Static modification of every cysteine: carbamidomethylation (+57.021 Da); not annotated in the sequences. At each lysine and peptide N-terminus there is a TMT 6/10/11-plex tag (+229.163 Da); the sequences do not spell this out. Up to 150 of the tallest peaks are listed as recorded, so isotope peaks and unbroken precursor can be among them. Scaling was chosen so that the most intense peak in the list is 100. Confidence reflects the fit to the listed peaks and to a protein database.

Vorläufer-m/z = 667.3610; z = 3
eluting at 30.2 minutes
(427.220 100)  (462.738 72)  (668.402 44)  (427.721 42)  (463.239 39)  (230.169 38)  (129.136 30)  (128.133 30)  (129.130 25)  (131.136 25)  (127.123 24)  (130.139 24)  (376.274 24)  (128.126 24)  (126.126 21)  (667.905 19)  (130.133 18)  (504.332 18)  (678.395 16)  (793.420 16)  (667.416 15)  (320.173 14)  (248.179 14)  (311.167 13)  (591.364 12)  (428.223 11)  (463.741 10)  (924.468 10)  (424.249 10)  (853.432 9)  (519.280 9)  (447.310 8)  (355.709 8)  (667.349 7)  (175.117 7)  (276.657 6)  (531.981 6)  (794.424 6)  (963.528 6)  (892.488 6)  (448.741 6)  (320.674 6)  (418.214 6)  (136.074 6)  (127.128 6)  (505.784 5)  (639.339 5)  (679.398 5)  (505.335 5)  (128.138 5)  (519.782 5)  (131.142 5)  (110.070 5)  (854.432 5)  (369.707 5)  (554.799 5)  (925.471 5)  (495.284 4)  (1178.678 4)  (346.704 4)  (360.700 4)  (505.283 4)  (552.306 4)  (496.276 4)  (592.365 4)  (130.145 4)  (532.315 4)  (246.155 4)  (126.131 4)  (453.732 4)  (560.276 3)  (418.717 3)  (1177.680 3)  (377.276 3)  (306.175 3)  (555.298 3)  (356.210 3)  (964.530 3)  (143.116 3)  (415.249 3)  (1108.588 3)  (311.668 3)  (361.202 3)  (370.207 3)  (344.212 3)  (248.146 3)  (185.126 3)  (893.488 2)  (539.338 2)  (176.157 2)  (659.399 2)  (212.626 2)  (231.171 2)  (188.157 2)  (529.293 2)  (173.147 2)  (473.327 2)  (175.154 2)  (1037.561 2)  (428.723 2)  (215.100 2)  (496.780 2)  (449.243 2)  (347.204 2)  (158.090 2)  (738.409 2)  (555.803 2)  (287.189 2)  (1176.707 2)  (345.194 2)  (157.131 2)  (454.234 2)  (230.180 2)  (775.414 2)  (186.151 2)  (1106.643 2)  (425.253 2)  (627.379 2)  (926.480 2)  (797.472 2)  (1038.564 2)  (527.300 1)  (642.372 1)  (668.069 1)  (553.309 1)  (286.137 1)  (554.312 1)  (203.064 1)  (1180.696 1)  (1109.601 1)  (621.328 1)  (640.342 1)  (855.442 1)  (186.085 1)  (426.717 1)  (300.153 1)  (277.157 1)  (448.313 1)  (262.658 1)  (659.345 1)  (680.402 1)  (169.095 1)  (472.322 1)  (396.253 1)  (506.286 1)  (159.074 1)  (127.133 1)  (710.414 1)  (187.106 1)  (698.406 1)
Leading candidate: GHAGSVDAIAVDSSGAK [confident]
Chemical formula: C79[13C]8H144N22[15N]2O29; Monoisotopic mass: 1999.0740 Da; Cleavages seen: 16 of 16; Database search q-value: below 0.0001; Protein match: Ribosome biogenesis protein WDR12 (Wdr12, Q9JJA4); Taxon: Mus musculus; Precursor neutral mass: 1999.061 Da
Ion assignments: [(110.070, "H immonium"), (126.126, "reporter"), (126.131, "reporter"), (127.123, "reporter"), (127.128, "reporter"), (127.133, "reporter"), (128.126, "reporter"), (128.133, "reporter"), (128.138, "reporter"), (129.130, "reporter"), (129.136, "reporter"), (130.133, "reporter"), (130.139, "reporter"), (130.145, "reporter"), (131.136, "reporter"), (131.142, "reporter"), (157.131, "int AI-CO"), (169.095, "int SV-H2O"), (185.126, "int AI"), (187.106, "int SV"), (203.064, "int DS"), (212.626, "b2++"), (215.100, "int VD"), (230.169, "tag ion"), (231.171, "tag ion iso1"), (248.146, "b3++"), (276.657, "b4++"), (277.157, "b4++ iso1"), (286.137, "int VDA"), (287.189, "b1"), (300.153, "int DAI"), (311.167, "b5-H2O++"), (311.668, "b5-H2O++ iso1"), (320.173, "b5++"), (320.674, "b5++ iso1"), (360.700, "b6-H2O++"), (361.202, "b6-H2O++ iso1"), (369.707, "b6++"), (370.207, "b6++ iso1"), (376.274, "y1"), (377.276, "y1 iso1"), (396.253, "a2"), (418.214, "b7-H2O++"), (418.717, "b7-H2O++ iso1"), (424.249, "b2"), (425.253, "b2 iso1"), (427.220, "b7++"), (427.721, "b7++ iso1"), (428.223, "b7++ iso2"), (428.723, "b7++ iso3"), (447.310, "y2"), (448.313, "y2 iso1"), (453.732, "b8-H2O++"), (454.234, "b8-H2O++ iso1"), (462.738, "b8++"), (463.239, "b8++ iso1"), (463.741, "b8++ iso2"), (495.284, "b3"), (504.332, "y3"), (505.335, "y3 iso1"), (519.280, "b9++"), (519.782, "b9++ iso1"), (552.306, "b4"), (553.309, "b4 iso1"), (554.799, "b10++"), (555.298, "b10++ iso1"), (555.803, "b10++ iso2"), (591.364, "y4"), (592.365, "y4 iso1"), (621.328, "b5-H2O"), (639.339, "b5"), (640.342, "b5 iso1"), (678.395, "y5"), (679.398, "y5 iso1"), (680.402, "y5 iso2"), (710.414, "a6"), (738.409, "b6"), (775.414, "y6-H2O"), (793.420, "y6"), (794.424, "y6 iso1"), (853.432, "b7"), (854.432, "b7 iso1"), (855.442, "b7 iso2"), (892.488, "y7"), (893.488, "y7 iso1"), (924.468, "b8"), (925.471, "b8 iso1"), (926.480, "b8 iso2"), (963.528, "y8"), (964.530, "y8 iso1"), (1037.561, "b9"), (1038.564, "b9 iso1"), (1108.588, "b10")]

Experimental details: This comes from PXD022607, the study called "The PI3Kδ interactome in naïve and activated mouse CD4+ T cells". The sample derives from Mus musculus. Sample details: material: CD4+ T cell blasts; extract: streptavidin affinity purification; mixed: p110δ-AviTag vs control pull-down, unstimulated vs TCR-stimulated. The peptides come from proteins digested with trypsin. Measured on Q Exactive Plus (HCD).